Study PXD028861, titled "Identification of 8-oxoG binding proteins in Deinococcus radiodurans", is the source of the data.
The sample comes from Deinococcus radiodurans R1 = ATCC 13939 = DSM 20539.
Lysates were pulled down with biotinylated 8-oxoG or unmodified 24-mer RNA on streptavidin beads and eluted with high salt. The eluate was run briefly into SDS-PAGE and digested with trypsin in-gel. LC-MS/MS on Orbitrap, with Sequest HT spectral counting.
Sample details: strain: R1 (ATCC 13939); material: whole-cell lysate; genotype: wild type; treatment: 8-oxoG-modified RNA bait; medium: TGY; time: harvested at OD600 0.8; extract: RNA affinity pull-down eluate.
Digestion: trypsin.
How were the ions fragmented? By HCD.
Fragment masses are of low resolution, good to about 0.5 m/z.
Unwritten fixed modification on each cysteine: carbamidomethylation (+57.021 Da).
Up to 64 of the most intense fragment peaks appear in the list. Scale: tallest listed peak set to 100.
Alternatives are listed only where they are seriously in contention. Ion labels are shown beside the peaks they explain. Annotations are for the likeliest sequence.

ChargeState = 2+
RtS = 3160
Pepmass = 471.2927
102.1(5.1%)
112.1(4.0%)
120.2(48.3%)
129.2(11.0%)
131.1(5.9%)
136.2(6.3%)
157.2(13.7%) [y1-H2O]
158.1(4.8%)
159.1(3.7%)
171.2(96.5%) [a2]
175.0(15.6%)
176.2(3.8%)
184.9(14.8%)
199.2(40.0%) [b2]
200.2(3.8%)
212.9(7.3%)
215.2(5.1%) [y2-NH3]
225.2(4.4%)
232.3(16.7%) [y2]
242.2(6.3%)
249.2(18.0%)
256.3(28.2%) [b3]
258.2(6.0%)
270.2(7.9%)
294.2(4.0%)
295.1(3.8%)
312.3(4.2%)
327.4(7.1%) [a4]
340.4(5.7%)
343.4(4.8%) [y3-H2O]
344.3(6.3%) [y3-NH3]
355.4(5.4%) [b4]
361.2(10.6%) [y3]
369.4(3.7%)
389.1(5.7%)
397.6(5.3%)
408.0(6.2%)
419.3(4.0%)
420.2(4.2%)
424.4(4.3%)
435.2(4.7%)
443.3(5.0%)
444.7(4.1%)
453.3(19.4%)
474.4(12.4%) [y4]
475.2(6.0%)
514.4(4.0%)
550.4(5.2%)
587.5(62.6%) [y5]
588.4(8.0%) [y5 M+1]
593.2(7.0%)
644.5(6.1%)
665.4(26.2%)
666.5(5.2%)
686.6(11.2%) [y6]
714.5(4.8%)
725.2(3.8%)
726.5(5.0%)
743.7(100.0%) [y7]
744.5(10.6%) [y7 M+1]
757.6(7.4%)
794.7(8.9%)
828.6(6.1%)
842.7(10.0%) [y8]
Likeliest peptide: VVGVLIEGR
Assignment confidence: high
Also possible: none close
Monoisotopic mass: 940.5706 Da
Precursor mass error: +0.3 ppm
Intensity explained: 56%
Bond coverage: 7 of 8
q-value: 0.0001
Source protein: Thioredoxin-like fold domain-containing protein (DR_2019, Q9RSV3)
Position in protein: 72-80
Organism: Deinococcus radiodurans